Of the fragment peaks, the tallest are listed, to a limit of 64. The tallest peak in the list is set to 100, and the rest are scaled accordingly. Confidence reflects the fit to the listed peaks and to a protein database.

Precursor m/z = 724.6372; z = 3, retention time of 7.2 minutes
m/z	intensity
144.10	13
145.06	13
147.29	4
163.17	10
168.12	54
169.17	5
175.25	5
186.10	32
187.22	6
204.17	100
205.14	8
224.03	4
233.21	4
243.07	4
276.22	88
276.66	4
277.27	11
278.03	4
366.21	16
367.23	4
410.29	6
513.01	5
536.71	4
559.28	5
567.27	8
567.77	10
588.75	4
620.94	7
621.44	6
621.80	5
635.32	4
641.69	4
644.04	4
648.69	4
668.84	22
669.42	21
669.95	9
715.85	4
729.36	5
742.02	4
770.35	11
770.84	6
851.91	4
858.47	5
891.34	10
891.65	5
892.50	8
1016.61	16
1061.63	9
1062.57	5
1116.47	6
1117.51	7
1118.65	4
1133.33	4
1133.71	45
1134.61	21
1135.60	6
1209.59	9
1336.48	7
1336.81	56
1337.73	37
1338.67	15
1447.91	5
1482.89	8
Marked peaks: 204.17 is y2; 145.06 is b2; 1117.51 is b12; 559.28 is b12²⁺; 186.10 is y2-H2O; 1118.65 is b12+i
Likeliest peptide: SGSGQSSGFGQHGSGSGQSSGFGQ
How sure: low
Could also be: none close
Neutral mass: 2170.890 Da

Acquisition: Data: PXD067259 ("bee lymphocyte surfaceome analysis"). The biological source of the sample is Apis mellifera. Hemolymph hemocytes pelleted, washed with EDTA-DPBS or EDTA-ABC, cell-surface shaving with trypsin 1 h at 37°C, supernatant further digested 16 h, Omix tip cleanup; nano LC (uPAC column) on Orbitrap Exploris 240, 60 min DDA shotgun. Experimental condition: material: hemocytes; extract: cell-surface tryptic shaving peptides. The digesting enzyme was trypsin. Setup: Orbitrap Exploris 240, HCD. The fragment scans are low resolution (about ±0.5 m/z).